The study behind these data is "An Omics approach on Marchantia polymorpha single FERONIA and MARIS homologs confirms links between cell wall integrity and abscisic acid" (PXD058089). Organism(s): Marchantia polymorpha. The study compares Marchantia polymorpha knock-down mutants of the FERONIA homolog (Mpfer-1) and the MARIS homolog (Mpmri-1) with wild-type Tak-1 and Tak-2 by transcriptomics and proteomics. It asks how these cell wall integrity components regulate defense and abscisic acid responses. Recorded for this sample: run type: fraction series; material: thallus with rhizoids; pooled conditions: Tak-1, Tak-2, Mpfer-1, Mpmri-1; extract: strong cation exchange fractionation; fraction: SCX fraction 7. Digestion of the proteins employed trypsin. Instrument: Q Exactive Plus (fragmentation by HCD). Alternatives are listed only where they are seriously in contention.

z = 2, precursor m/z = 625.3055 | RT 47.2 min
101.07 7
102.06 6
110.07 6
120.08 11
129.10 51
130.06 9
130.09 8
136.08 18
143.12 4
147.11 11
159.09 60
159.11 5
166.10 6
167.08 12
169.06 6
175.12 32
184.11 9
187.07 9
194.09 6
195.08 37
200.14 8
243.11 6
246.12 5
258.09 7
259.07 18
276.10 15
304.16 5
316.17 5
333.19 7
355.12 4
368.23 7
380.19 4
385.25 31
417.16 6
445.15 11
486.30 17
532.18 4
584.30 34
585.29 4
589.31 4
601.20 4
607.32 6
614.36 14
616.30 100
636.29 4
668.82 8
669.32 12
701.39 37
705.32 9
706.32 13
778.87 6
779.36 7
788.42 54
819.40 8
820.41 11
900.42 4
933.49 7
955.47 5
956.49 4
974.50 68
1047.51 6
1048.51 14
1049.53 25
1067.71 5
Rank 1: QM(+15.99)WSSQTPLR
Posterior probability: 99%
Mass error: +3.5 ppm
Matched intensity: 51%
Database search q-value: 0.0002
Organism: Marchantia polymorpha
Peak identities: 616.30 is precursor-18(2+), 974.50 is y8, 159.09 is immonium W, 788.42 is y7, 701.39 is y6, 175.12 is y1, 385.25 is y3, 259.07 is b2-17, 486.30 is y4, 276.10 is b2, 614.36 is y5, 445.15 is b3-17, 101.07 is a1, 258.09 is b2-18, 368.23 is y3-17, 956.49 is y8-18, 532.18 is b4-17